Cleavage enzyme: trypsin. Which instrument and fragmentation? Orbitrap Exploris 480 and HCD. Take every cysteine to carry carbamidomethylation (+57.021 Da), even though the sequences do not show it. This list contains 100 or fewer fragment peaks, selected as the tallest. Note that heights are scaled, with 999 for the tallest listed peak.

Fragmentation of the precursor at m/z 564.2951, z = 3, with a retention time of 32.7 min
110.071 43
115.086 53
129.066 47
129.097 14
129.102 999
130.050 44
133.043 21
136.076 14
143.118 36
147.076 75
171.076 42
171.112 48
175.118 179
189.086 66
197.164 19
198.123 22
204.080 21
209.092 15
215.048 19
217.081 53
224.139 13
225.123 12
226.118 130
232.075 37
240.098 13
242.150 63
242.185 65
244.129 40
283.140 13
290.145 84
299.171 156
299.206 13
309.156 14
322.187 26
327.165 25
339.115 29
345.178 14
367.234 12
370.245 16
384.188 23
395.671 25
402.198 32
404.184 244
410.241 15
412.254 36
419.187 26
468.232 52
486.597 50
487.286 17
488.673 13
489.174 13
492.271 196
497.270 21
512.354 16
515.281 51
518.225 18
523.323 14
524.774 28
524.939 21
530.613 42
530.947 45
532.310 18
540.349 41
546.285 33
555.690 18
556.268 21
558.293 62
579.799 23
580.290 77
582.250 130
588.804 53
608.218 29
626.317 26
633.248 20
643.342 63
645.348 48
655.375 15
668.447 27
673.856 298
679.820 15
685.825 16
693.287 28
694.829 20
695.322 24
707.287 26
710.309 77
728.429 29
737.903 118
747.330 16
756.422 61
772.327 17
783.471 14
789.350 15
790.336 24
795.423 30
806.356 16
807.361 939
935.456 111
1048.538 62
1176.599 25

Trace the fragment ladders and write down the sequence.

A precursor at m/z 564.2951 with charge 3+ means a neutral mass of 1689.863 Da.

y ladder as read from the C-terminus, with water plus a proton (19.018) as the base:
y1 175.118: +156.100 = R
y2 290.145: +115.027 = D
y3 419.187: +129.042 = E
y4 582.250: +163.063 = Y
y5 710.309: +128.059 = Q
y6 807.361: +97.052 = P
y7 935.456: +128.095 = K
y8 1048.538: +113.082 = L/I
y9 1176.599: +128.061 = Q
Step from the final y ion to the whole peptide (MH+): 514.27 = a gap, left open

b ions read from the N-terminal end; the starting point is a proton (1.007):
b2 217.081: +216.074 = a gap consistent with D + T, or E + S
b3 345.178: +128.097 = K
b4 402.198: +57.020 = G
b5 515.281: +113.083 = L/I
b6 643.342: +128.061 = Q
b7 756.422: +113.080 = L/I

Together the steps give <gap 216.074>KGLQLKPQYEDR, with each open stretch written as its mass. L = Leu or Ile.

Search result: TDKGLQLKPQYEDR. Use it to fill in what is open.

Gap 216.074 -> TD (216.075)
Calculated mass 1689.869 Da; observed 1689.863 Da.

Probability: 99%
Fragment assignments:
* 175.118 = y(1)
* 290.145 = y(2)
* 419.187 = y(3)
* 582.250 = y(4)
* 710.309 = y(5)
* 807.361 = y(6)
* 404.184 = y(6)^2+
* 935.456 = y(7)
* 468.232 = y(7)^2+
* 1048.538 = y(8)
* 524.774 = y(8)^2+
* 1176.599 = y(9)
* 588.804 = y(9)^2+
* 645.348 = y(10)^2+
* 673.856 = y(11)^2+
* 737.903 = y(12)^2+
* 492.271 = y(12)^3+
* 795.423 = y(13)^2+
* 530.613 = y(13)^3+
* 217.081 = b(2)
* 345.178 = b(3)
* 402.198 = b(4)
* 515.281 = b(5)
* 643.342 = b(6)
* 756.422 = b(7)
* 693.287 = y(5)-NH3
* 789.350 = y(6)-H2O
* 790.336 = y(6)-NH3
* 395.671 = y(6)-NH3^2+
* 579.799 = y(9)-H2O^2+
* 580.290 = y(9)-NH3^2+
* 327.165 = b(3)-H2O
* 384.188 = b(4)-H2O
* 497.270 = b(5)-H2O
* 626.317 = b(6)-NH3
* 189.086 = a(2)
* 487.286 = a(5)
* 728.429 = a(7)
* 558.293 = precursor-H2O^3+
* 143.118 = int(GL-CO)
* 171.112 = int(GL)
* 198.123 = int(PQ-CO)
* 226.118 = int(PQ)
* 242.150 = int(LQ)
* 242.185 = int(LK)
* 244.129 = int(DK)
* 299.171 = int(GLQ)
* 299.206 = int(KGL)
* 370.245 = int(QLK)
* 412.254 = int(GLQL)
* 518.225 = int(PQYE)
* 633.248 = int(PQYED)
* 136.076 = immonium Y
* 530.947 = y(13)^3+ isotope